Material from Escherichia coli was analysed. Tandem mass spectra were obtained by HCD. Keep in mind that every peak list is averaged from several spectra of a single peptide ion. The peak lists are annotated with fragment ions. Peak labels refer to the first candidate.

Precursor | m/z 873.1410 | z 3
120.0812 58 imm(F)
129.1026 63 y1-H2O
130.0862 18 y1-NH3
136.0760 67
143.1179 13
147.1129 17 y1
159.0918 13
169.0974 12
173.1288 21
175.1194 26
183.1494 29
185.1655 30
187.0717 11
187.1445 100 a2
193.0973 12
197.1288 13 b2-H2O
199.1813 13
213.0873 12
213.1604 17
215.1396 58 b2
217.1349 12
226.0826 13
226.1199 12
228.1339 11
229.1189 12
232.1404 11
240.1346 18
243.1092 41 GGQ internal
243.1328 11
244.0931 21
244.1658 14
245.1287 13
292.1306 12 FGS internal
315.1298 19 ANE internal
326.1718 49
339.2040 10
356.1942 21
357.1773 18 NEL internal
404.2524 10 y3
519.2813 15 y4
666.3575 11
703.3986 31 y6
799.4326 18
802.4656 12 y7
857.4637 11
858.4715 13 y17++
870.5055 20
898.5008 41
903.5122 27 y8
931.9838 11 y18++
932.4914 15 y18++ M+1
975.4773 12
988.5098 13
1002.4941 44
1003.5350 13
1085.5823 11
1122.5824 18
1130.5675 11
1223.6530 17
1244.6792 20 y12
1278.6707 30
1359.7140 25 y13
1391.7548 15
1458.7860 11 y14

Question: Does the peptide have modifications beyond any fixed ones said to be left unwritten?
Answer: None.

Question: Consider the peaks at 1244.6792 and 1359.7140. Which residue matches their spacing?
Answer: Delta = 115.0348; match: aspartate (D) (residue mass 115.0269).

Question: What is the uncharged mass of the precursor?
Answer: With 1.00728 as the proton mass, (m/z − 1.00728) × 3 = 2616.401 Da.

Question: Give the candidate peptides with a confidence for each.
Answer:
#1 TLANELLFGSLVDGGQVTVALDKEK, 99%

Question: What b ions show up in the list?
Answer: b2.